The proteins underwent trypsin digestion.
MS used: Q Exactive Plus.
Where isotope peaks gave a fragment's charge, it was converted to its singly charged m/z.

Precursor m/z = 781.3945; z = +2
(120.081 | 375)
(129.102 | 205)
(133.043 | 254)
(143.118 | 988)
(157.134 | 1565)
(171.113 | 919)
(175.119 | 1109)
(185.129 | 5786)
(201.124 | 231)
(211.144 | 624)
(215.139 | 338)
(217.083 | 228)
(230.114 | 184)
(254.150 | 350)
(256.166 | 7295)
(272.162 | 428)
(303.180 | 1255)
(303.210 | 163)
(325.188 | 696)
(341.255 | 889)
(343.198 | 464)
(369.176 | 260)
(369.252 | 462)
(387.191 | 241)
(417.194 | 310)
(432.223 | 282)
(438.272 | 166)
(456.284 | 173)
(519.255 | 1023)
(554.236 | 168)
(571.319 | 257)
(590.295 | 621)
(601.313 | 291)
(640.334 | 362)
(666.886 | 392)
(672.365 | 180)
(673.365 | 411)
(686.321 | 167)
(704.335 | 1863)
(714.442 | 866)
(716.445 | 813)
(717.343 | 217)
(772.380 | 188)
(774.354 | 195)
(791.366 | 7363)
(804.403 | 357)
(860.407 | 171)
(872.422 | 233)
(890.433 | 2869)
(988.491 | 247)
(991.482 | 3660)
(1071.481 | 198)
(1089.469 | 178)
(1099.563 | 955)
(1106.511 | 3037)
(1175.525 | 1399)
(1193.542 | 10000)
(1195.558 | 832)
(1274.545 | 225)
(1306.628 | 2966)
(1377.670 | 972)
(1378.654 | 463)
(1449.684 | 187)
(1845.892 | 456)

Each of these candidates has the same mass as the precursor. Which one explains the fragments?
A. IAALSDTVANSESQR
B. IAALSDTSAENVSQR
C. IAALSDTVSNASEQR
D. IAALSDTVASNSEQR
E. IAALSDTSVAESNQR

(C)
Ion types: b and y; matched: 16 for A, 14 for B, 19 for C, 17 for D and 15 for E.

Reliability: 99%
Annotated peaks: 1193.54 is y11 | 791.37 is y7 | 256.17 is b3 | 185.13 is b2 | 991.48 is y9 | 1106.51 is y10 | 1306.63 is y12 | 890.43 is y8 | 704.34 is y6 | 157.13 is a2 | 1175.53 is y11-H2O | 303.18 is y2 | 175.12 is y1 | 519.26 is y4 | 1377.67 is y13 | 341.26 is a4 | 590.30 is y5 | 343.20 is int AALS | 369.25 is b4 | 272.16 is int ALS | 254.15 is int ALS-H2O | 432.22 is y3 | 571.32 is b6 | 387.19 is int ALSD | 872.42 is y8-H2O | 201.12 is int LS | 217.08 is int DT | 672.37 is b7 | 1089.47 is y10-NH3 | 456.28 is b5 | 686.32 is y6-H2O | 438.27 is b5-H2O